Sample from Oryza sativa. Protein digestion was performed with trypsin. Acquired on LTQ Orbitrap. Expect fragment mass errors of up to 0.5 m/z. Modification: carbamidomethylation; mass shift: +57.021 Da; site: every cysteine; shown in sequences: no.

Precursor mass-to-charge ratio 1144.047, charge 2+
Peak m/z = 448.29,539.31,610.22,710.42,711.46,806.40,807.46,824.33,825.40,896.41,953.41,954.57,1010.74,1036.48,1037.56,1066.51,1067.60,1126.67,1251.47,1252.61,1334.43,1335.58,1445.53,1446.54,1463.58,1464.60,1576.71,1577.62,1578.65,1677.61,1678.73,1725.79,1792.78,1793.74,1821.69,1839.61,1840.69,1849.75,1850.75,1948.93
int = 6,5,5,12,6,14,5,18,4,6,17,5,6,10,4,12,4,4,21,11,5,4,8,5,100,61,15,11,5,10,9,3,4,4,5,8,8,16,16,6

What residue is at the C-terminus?
It is lysine (K).

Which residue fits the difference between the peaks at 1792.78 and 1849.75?
The two peaks differ by 56.97; this matches glycine (G), residue mass 57.02.

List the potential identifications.
1. APVAVGDTLPDGQLGWFDGEDK, probability 99%

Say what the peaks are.
y4 (448.29), b7 (610.22), y6 (710.42), b9-H2O (806.40), b9-H2O isotope (807.46), b9 (824.33), b9 isotope (825.40), y7 (896.41), y8 (953.41), y8 isotope (954.57), y19++ (1010.74), b11 (1036.48), b11 isotope (1037.56), y9 (1066.51), y9 isotope (1067.60), y11 (1251.47), y11 isotope (1252.61), b14 (1334.43), b14 isotope (1335.58), y13-H2O (1445.53), y13 (1463.58), y13 isotope (1464.60), y14 (1576.71), y15 (1677.61), y15 isotope (1678.73), y16 (1792.78), y16 isotope (1793.74), b18-H2O (1821.69), b18 (1839.61), b18 isotope (1840.69), y17 (1849.75), y17 isotope (1850.75), y18 (1948.93)

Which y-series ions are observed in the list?
y4, y6, y7, y8, y9, y11, y13, y14, y15, y16, y17, y18 and y19.